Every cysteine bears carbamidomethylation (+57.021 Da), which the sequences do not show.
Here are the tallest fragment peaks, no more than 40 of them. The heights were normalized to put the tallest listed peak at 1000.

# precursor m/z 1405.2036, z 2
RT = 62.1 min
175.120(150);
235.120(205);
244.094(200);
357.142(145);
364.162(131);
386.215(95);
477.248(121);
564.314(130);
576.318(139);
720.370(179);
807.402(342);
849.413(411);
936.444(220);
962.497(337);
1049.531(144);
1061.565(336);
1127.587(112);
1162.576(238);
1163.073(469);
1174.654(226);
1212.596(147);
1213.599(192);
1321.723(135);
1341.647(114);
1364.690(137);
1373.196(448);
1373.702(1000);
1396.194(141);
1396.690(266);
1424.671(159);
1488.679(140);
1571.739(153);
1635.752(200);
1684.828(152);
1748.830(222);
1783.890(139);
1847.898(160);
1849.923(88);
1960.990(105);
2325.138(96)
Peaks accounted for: 175.120 = y1 | 564.314 = y4 | 807.402 = y7 | 936.444 = y8 | 1049.531 = y9 | 1212.596 = y10 | 1341.647 = y11 | 1488.679 = y12 | 1635.752 = y13 | 1748.830 = y14 | 1847.898 = y15 | 1960.990 = y16 | 1162.576 = y19++ | 720.370 = b7 | 849.413 = b8 | 962.497 = b9 | 1061.565 = b10 | 1174.654 = b11 | 1321.723 = b12 | 1424.671 = y12-CH4SO | 1571.739 = y13-CH4SO | 1684.828 = y14-CH4SO | 1783.890 = y15-CH4SO | 1373.196 = precursor-CH4SO++ | 1396.194 = precursor-H2O++ | 1396.690 = precursor-NH3++ | 235.120 = internal PH | 244.094 = internal EGG | 364.162 = internal PHE | 477.248 = internal PHEI | 576.318 = internal PHEIV | 1163.073 = y19++ 13C | 1213.599 = y10 13C | 1373.702 = precursor-CH4SO++ 13C
Peptide call: AAIETPHEIVLFM[+15.9949]EYIEGGELFER
Estimated probability: 0.99
Protein: Myosin light chain kinase 2, skeletal/cardiac muscle (MYLK2, Q9H1R3) | Location: 347-370 | Protein's organism: Homo sapiens | Residues the ladder does not order: A1-T5, P6-H7, G18-E20, L21-E23

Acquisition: Sampled organism(s): Homo sapiens. Tandem mass spectra were obtained by HCD.